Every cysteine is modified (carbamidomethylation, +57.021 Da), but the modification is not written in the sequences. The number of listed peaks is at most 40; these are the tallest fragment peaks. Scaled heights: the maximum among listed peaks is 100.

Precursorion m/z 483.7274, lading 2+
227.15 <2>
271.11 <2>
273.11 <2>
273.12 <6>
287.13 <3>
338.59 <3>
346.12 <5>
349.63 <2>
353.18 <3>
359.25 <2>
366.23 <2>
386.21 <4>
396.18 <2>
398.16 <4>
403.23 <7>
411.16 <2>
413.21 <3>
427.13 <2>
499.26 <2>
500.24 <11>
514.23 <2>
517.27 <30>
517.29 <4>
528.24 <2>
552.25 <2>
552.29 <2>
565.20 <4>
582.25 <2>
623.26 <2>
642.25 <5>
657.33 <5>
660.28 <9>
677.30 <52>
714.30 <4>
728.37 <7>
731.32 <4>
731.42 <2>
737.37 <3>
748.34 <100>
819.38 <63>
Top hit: FAACNLDR 99%
Elemental formula: C40H63N13O13S | Calculated mass: 965.4389 Da | Mass error: +1.4 ppm | Matched intensity: 74% | Backbone bonds with an ion: 5 of 7 | Protein match: Glutamate synthase [NADPH] large chain (gltB, P09831) | Order taken from the database: A3-C4, D7-R8
Identified fragments:
403.23  y3 +LDR
517.27  y4 +N
748.34  y6 +AC
819.38  y7 +A
677.30  b6
499.26  y4-18
500.24  y4-17
660.28  b6-17
346.12  int. ACN

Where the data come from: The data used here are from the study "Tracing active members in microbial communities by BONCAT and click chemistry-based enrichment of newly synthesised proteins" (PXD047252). Organisms in this study: Saccharomyces cerevisiae and Escherichia coli str. K-12 substr. W3110. Sample details: extract: newly synthesised protein eluate (amino acid-blocked streptavidin beads). The digesting enzyme was trypsin. Spectra from Bruker Daltonics timsTOF series.